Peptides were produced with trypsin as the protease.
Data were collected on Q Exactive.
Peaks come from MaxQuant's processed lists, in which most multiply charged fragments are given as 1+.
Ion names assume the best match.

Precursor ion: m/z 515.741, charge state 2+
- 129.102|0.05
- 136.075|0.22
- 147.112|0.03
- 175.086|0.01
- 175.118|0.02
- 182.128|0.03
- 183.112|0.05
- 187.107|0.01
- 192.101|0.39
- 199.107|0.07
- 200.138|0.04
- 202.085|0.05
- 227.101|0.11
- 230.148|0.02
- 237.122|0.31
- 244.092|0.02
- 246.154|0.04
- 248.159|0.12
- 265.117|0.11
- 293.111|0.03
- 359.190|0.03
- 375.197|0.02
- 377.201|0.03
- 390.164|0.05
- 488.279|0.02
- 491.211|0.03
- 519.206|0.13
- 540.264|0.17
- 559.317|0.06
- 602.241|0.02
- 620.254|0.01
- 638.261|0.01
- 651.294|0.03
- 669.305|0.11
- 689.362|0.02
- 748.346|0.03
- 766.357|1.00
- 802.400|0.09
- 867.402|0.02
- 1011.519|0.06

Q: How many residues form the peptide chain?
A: Number of residues: 8.

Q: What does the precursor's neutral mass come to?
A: Taking the proton mass 1.00728 off the m/z and then multiplying by 2 gives 1029.467 Da.

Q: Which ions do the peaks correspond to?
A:
m/z 766.357: y6+
m/z 237.122: a2+
m/z 136.075: Imm-Y
m/z 540.264: y4+
m/z 519.206: int(PEYE)
m/z 248.159: y2+
m/z 227.101: int(PE)
m/z 669.305: y5+
m/z 265.117: b2+
m/z 199.107: int(TP)
m/z 390.164: int(PEY)
m/z 129.102: y1-H2O+
m/z 359.190: y3-H2O+
m/z 377.201: y3+
m/z 748.346: y6-H2O+
m/z 293.111: int(EY)
m/z 651.294: y5-H2O+
m/z 491.211: b4+
m/z 147.112: y1+
m/z 867.402: y7+
m/z 230.148: y2-H2O+
m/z 620.254: int(PEYET)

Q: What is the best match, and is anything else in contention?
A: YTPEYETK
Certainty: near certain, 99%

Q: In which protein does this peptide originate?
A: Ribulose bisphosphate carboxylase large chain (rbcL, O03042), residues 25 to 32 (shared; other genes: 1).

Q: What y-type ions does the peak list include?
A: y1, y2, y3, y4, y5, y6 and y7.

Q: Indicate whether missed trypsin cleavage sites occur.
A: Zero missed sites.

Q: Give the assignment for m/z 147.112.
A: The peak at m/z 147.112 is y1+: the last residue (K), charge 1+.